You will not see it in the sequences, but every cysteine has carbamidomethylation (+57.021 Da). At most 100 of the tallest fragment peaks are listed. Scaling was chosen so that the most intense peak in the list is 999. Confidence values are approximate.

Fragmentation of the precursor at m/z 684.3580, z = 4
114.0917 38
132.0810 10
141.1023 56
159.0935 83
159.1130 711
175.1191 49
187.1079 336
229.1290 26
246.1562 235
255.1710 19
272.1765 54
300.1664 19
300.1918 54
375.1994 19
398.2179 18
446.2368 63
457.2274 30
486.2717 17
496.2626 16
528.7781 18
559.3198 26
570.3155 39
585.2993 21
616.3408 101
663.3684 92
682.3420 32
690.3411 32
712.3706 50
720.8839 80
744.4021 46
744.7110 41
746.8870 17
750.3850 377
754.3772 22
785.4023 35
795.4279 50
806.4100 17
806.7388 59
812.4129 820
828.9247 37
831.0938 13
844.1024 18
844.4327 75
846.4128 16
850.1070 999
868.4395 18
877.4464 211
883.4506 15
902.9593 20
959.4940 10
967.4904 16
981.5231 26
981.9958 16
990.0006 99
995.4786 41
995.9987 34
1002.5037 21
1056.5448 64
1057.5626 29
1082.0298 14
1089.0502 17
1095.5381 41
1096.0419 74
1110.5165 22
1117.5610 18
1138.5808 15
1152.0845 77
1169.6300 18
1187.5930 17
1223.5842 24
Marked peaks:
175.1191 y1+
246.1562 y2+
375.1994 y3+
446.2368 y4+
559.3198 y5+
616.3408 y6+
744.4021 y7+
959.4940 y9+
1056.5448 y10+
528.7781 y10++
1169.6300 y11+
663.3684 y12++
720.8839 y13++
785.4023 y14++
828.9247 y15++
877.4464 y16++
585.2993 y16+++
990.0006 y18++
712.3706 y19+++
750.3850 y20+++
812.4129 y21+++
850.1070 y22+++
187.1079 b2+
300.1918 b3+
486.2717 b4+
981.5231 b8+
229.1290 y2-NH3+
868.4395 y16-H2O++
159.1130 a2+
457.2274 int. WNR
496.2626 int. NRPQ
570.3155 int. LWNR
159.0935 imm(W)
ID: SVLWNRPQPSEDRLPSQQGLAEAR 99%
Mods: none; Elemental formula: C117H188N38O38; Intensity explained: 81%; Protein: Phosphatidylinositol-3,5-bisphosphate 3-phosphatase MTMR14 (MTMR14, Q8NCE2); Residues: 488-511; Protein's organism: Homo sapiens; Precursor neutral mass: 2733.403 Da; Order not shown by the fragments: S1-V2, P7-Q8, S16-Q17

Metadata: Source species: Homo sapiens. The spectra were recorded with HCD fragmentation.